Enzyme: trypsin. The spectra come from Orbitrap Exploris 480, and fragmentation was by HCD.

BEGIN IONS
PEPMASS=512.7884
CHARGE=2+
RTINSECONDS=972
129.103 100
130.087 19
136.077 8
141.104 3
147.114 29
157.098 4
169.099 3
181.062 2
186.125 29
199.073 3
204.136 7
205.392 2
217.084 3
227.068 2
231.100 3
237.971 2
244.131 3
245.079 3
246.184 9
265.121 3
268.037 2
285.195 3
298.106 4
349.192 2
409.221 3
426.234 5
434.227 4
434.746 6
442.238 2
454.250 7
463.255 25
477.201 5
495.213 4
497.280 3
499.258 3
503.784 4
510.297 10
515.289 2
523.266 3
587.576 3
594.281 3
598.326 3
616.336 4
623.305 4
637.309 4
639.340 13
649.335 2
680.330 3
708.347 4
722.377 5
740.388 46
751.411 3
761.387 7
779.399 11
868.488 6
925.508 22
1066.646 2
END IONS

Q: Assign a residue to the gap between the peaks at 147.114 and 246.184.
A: gap=99.070; residue=valine (V); residue mass=99.068

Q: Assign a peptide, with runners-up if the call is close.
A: VGKTETYVK (0.99)

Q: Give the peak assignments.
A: 129.103 = a(2), 130.087 = y(1)-NH3, 136.077 = imm(Y), 147.114 = y(1), 157.098 = b(2), 186.125 = int. GK, 231.100 = int. TE, 246.184 = y(2), 265.121 = int. TY, 285.195 = b(3), 426.234 = y(7)-NH3²⁺, 434.746 = y(7)²⁺, 454.250 = y(8)-H2O²⁺, 463.255 = y(8)²⁺, 495.213 = int. TETY, 497.280 = b(5)-H2O, 503.784 = precursor-H2O²⁺, 510.297 = y(4), 515.289 = b(5), 598.326 = b(6)-H2O, 616.336 = b(6), 639.340 = y(5), 722.377 = y(6)-H2O, 740.388 = y(6), 761.387 = b(7)-H2O, 779.399 = b(7), 868.488 = y(7), 925.508 = y(8)

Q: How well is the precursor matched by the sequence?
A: Computed m/z 512.7873, giving +2.1 ppm error.

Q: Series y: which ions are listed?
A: y1, y2, y4, y5, y6, y7 and y8.

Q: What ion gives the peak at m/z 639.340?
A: m/z 639.340 is assigned as y(5), that is, the last 5 residues (ETYVK), charge 1+.